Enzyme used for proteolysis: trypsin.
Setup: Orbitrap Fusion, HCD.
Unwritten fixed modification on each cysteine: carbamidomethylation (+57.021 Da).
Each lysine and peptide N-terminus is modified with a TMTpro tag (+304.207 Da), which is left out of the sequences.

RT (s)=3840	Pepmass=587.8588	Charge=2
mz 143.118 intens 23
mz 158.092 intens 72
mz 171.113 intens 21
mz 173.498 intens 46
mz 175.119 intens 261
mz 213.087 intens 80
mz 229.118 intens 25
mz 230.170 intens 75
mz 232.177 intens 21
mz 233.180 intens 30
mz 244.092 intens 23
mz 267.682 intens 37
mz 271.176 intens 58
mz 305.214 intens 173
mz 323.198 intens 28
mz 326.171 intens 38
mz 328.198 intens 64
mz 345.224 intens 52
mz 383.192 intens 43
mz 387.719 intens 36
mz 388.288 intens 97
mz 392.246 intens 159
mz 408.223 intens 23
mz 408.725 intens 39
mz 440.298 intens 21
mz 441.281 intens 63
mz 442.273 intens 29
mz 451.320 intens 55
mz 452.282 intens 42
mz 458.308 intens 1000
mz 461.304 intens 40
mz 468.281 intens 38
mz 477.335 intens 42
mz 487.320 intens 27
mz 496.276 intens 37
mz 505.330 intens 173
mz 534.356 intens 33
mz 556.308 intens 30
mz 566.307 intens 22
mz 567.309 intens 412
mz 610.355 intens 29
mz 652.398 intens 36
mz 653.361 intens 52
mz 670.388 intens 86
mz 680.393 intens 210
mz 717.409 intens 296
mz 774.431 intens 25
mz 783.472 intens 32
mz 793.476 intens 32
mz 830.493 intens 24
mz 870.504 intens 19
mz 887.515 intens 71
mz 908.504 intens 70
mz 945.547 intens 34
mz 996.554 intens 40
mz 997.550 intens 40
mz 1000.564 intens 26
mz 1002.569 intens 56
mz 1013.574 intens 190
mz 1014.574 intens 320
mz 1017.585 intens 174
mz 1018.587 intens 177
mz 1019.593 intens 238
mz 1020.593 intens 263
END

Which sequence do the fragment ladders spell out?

The 2+ precursor ion, m/z 587.8588, has neutral mass 1173.703 Da.

Start at 19.018 (water plus a proton) and follow the y series from the C-terminus:
y1 175.119: +156.101 = R
y3 345.224: +170.105 = a gap consistent with A + V, or G + L/I
y4 458.308: +113.084 = L/I
y6 670.388: +212.080 = a gap consistent with D + P
y7 783.472: +113.084 = L/I
From the last y ion to the whole peptide (MH+): 391.24 = S with the terminal +304.21

b series, reading in from the N-terminus, initial value a proton (1.007):
b1 392.246: +391.239 = S with the terminal +304.21
b2 505.330: +113.084 = L/I
b4 717.409: +212.079 = a gap consistent with D + P
b5 830.493: +113.084 = L/I
b6 887.515: +57.022 = G
How far from the last b ion to MH+ minus water? 269.18 = a gap consistent with L/I + R

Between the cleavages of b 887.515 and y 175.119, by the precursor mass: 113.08 = L/I

Combined: SL[gap 212.079]LGLR. These steps give only the mass of each gap. Any L could be I.

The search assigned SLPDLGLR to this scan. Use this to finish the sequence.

- PD: calculated 212.080, observed 212.079
Its calculated mass is 1173.704 Da, and the precursor gives 1173.703.

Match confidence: confident
Interpreted peaks: int. LG-CO (143.118); y1-NH3 (158.092); int. LG (171.113); y1 (175.119); int. PD (213.087); int. DL (229.118); y2-NH3 (271.176); whole tag (305.214); int. LPD (326.171); y3-NH3 (328.198); y3 (345.224); int. PDLG (383.192); b1 (392.246); y4-H2O (440.298); y4-NH3 (441.281); y4 (458.308); a2 (477.335); b2-H2O (487.320); int. PDLGL (496.276); b2 (505.330); y5-NH3 (556.308); y6-NH3 (653.361); y6 (670.388); b4 (717.409); y7 (783.472); b5 (830.493); b6 (887.515)